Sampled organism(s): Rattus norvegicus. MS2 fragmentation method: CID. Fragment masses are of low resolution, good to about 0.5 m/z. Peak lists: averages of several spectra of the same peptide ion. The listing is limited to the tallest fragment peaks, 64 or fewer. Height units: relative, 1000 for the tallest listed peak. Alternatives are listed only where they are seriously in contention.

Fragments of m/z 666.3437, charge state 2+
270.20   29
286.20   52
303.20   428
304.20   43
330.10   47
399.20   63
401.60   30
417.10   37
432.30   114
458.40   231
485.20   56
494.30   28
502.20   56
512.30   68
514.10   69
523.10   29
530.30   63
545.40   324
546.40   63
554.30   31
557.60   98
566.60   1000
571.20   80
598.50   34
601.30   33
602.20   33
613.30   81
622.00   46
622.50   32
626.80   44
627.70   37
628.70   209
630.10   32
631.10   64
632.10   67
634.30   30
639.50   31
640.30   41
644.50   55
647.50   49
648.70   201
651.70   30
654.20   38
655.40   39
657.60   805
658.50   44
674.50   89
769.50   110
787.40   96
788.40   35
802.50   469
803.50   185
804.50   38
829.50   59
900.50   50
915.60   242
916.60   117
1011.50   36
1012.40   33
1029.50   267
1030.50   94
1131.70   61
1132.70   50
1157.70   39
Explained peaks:
303.20: y2 +QR
432.30: y3 +E
545.40: y4 +L
674.50: y5 +E
802.50: y6 +K
915.60: y7 +L
458.40: y7^2
1131.70: y9 +SE
566.60: y9^2
530.30: b5
787.40: b7 +KE
900.50: b8 +L
1029.50: b9 +E
1157.70: b10 +Q
286.20: y2-NH3
557.60: y9-H2O^2
270.20: b3-H2O
399.20: b4-H2O
512.30: b5-H2O
640.30: b6-H2O
769.50: b7-H2O
1011.50: b9-H2O
657.60: precursor-H2O^2
546.40: y4 M+1
788.40: b7 M+1
803.50: y6 M+1
916.60: y7 M+1
1030.50: b9 M+1
1132.70: y9 M+1
Potential peptides:
  AESELKELEQR | 99%
Molecular formula: C55H94N16O22 | Intensity explained: 74%